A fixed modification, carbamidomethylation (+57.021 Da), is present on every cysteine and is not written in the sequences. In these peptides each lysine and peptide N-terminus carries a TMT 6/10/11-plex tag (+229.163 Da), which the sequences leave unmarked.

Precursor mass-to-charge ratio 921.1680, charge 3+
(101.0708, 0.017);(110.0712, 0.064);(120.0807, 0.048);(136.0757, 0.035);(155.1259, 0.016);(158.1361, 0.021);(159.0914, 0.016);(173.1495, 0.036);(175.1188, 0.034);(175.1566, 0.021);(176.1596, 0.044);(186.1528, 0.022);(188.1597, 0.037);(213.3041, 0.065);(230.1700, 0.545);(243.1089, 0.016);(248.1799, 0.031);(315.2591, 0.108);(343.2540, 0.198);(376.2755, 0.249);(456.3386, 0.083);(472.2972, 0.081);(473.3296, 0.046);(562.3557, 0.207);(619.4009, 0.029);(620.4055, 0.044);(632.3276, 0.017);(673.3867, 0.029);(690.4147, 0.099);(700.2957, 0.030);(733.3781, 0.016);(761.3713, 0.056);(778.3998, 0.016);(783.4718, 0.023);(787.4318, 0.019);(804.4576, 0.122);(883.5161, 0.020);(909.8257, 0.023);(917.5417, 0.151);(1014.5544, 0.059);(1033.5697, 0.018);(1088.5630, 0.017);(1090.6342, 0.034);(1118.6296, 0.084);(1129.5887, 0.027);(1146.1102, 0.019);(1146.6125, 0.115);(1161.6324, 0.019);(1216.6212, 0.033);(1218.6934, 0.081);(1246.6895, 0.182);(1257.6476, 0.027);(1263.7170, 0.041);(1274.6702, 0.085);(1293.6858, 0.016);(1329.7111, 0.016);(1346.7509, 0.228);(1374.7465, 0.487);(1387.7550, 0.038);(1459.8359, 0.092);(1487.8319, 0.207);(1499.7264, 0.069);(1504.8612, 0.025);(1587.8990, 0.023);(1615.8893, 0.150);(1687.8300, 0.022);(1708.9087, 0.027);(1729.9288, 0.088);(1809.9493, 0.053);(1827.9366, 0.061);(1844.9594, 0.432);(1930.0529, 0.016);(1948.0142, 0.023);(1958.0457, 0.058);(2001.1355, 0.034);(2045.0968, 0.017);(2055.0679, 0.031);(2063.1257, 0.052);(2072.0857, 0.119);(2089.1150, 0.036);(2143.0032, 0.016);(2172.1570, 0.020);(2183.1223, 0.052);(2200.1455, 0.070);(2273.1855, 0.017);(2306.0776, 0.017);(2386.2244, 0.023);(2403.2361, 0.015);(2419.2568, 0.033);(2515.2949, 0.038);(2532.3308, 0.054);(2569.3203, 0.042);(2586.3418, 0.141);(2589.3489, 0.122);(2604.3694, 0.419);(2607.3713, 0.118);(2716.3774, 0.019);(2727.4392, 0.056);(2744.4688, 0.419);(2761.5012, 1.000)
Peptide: LECEKQQIQNDLNQWK
Match confidence: confident, 99%
Alternatives: none
Modified residues: only the fixed ones; Chemical formula: C112[13C]12H200N29[15N]3O36S; Mass error: -0.6 ppm; Explained intensity: 68%; Observed mass: 2760.482 Da; Order taken from the database: none
Fragment assignments: 376.2755 y1; 562.3557 y2; 690.4147 y3; 804.4576 y4; 917.5417 y5; 1146.6125 y7; 1274.6702 y8; 1387.7550 y9; 2001.1355 y12; 2419.2568 y15; 343.2540 b1; 472.2972 b2; 632.3276 b3; 761.3713 b4; 1118.6296 b5; 1246.6895 b6; 1374.7465 b7; 1487.8319 b8; 1615.8893 b9; 1729.9288 b10; 1844.9594 b11; 1958.0457 b12; 2072.0857 b13; 2200.1455 b14; 2386.2244 b15; 673.3867 y3-NH3; 787.4318 y4-NH3; 1014.5544 y6-H2O; 1129.5887 y7-NH3; 1257.6476 y8-NH3; 2273.1855 y14-NH3; 1827.9366 b11-NH3; 2055.0679 b13-NH3; 2183.1223 b14-NH3; 315.2591 a1; 733.3781 a4; 1090.6342 a5; 1218.6934 a6; 1346.7509 a7; 1459.8359 a8; 1587.8990 a9; 1930.0529 a12; 2172.1570 a14; 2761.5012 p; 243.1089 internal QN; 101.0708 imm. Q; 159.0914 imm. W; 230.1700 tag ion

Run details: The origin of the sample is Homo sapiens. Conditions of this sample: material: esophageal biopsy; multiplexed: Barrett's esophagus, paired adjacent normal and non-Barrett's control biopsies. Proteolysis was carried out with trypsin. MS instrument: Q Exactive HF-X. These are deconvoluted peaks, so an ion of higher charge, the precursor included, can appear at its 1+ m/z.